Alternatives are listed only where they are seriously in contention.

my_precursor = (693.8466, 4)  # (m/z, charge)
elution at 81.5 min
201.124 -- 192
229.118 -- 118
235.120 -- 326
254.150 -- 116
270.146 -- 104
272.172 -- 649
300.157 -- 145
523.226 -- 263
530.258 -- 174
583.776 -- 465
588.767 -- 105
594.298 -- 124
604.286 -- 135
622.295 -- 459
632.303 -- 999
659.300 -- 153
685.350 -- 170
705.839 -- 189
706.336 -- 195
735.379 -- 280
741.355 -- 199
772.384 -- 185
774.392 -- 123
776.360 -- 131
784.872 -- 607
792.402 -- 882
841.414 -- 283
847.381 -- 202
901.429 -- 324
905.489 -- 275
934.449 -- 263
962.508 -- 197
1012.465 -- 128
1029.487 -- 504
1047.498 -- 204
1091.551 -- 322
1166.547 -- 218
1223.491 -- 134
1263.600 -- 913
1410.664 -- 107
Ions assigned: [(632.303, "y10^2"), (1263.600, "y10"), (792.402, "b8"), (272.172, "y2"), (784.872, "y13^2"), (1029.487, "y8"), (583.776, "y9^2"), (622.295, "b6"), (235.120, "internal-PH"), (901.429, "y7"), (1091.551, "b11"), (841.414, "y14^2"), (735.379, "b7"), (905.489, "b9"), (523.226, "b5"), (934.449, "y16^2"), (1166.547, "y9"), (741.355, "y12^2"), (962.508, "b10"), (706.336, "y11^2 M+1"), (201.124, "internal-LS"), (705.839, "y11^2"), (772.384, "y6"), (530.258, "y4"), (659.300, "y5"), (300.157, "internal-LGE"), (776.360, "y13-NH3^2"), (1012.465, "y8-NH3"), (594.298, "a6"), (774.392, "b8-H2O"), (1410.664, "y11")]
Best match: EAHGQVLGLGELSAFPHQELEEEPR (prob. 0.99)
Calculated mass: 2771.3515 Da
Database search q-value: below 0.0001
From protein: Ras-related protein Rab-44 (RAB44, Q7Z6P3)
Location: 651-675
Species: Homo sapiens
Observed mass: 2771.357 Da

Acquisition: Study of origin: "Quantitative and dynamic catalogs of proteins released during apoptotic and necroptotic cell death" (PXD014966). Origin (species): Homo sapiens. The sample: time: 3 h; method: label-free. Enzyme used for proteolysis: trypsin. Ion dissociation was performed by HCD.